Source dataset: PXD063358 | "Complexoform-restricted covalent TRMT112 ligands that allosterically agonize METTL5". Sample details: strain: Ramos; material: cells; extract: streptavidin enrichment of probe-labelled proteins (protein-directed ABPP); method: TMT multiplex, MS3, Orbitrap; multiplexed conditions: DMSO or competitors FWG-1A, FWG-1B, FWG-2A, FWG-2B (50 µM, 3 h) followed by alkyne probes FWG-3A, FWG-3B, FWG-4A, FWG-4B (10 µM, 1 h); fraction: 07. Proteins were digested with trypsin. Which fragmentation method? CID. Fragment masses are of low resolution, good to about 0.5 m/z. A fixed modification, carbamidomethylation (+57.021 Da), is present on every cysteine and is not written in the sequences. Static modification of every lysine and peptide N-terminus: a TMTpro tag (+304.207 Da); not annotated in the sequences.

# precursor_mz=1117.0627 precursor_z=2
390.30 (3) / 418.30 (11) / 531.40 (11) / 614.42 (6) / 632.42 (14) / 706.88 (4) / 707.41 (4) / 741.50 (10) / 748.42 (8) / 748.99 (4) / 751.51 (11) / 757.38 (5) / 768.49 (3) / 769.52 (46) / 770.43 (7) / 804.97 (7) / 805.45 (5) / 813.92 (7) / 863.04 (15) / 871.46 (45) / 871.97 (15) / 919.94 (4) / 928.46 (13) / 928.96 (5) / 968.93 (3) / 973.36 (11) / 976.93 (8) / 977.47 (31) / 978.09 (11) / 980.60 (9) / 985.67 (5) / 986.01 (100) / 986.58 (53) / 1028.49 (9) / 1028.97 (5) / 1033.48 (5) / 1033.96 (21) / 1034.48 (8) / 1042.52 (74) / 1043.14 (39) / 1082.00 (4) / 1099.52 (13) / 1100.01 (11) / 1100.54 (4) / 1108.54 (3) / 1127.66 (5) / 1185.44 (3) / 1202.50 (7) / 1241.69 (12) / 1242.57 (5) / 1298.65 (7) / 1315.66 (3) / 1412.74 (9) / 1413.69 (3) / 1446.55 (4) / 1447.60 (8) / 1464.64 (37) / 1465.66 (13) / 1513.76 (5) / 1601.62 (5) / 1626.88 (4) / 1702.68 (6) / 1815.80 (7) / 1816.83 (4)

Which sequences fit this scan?
IITHPNFNGNTLDNDIM, probability 0.99

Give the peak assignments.
ion	m/z
a1	390.30
b1	418.30
b2	531.40
b3-H2O	614.42
b3	632.42
b10 2+	706.88
a4	741.50
b11-H2O 2+	748.42
b4-H2O	751.51
b11 2+	757.38
b4	769.52
b4 13C	770.43
b12 2+	813.92
b13 2+	871.46
b14 2+	928.46
b6	980.60
b15 2+	986.01
b16 2+	1042.52
a7	1099.52
b7	1127.66
b8	1241.69
b8 13C	1242.57
b9	1298.65
b10	1412.74
b10 13C	1413.69
y13-H2O	1446.55
y13-NH3	1447.60
y13	1464.64
y13 13C	1465.66
b11	1513.76
y14	1601.62
b12	1626.88
y15	1702.68
y16	1815.80
y16 13C	1816.83

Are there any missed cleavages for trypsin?
None.

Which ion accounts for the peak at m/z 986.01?
The peak at m/z 986.01 is b15 2+: the first 15 residues (IITHPNFNGNTLDND), charge 2+.

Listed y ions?
y13, y14, y15 and y16.